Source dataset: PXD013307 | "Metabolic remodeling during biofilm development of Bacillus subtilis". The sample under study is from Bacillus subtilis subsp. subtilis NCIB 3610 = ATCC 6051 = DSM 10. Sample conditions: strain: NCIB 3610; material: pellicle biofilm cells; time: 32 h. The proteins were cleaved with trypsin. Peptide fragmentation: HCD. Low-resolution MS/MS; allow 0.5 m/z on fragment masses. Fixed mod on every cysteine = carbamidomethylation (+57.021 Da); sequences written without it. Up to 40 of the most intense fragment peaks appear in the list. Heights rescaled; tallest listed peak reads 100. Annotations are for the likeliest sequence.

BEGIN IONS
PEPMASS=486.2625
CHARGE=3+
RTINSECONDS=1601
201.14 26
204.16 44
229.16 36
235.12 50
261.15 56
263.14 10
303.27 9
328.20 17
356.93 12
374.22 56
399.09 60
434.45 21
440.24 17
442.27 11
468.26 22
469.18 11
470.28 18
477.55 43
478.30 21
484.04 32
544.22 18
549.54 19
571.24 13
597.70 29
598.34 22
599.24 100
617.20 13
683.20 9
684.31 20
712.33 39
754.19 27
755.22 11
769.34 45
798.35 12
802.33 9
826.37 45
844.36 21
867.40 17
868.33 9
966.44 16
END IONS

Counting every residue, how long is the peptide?
The peptide is 12 residues long.

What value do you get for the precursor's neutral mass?
A neutral mass of 1455.766 Da follows from (m/z − 1.00728) × 3.

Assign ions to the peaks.
y(2) (303.27), y(3) (440.24), y(5) (683.20), y(7) (867.40), y(7)(2+) (434.45), y(8) (966.44), y(8)(2+) (484.04), y(9)(2+) (549.54), y(10)(2+) (597.70), y(10)(3+) (399.09), b(2) (263.14), a(2) (235.12), y(7) M+1 (868.33)

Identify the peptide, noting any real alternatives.
  VYPMVIAQDHKR | 99%

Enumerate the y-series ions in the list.
y2, y3, y5, y7, y8, y9 and y10.

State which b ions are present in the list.
b2.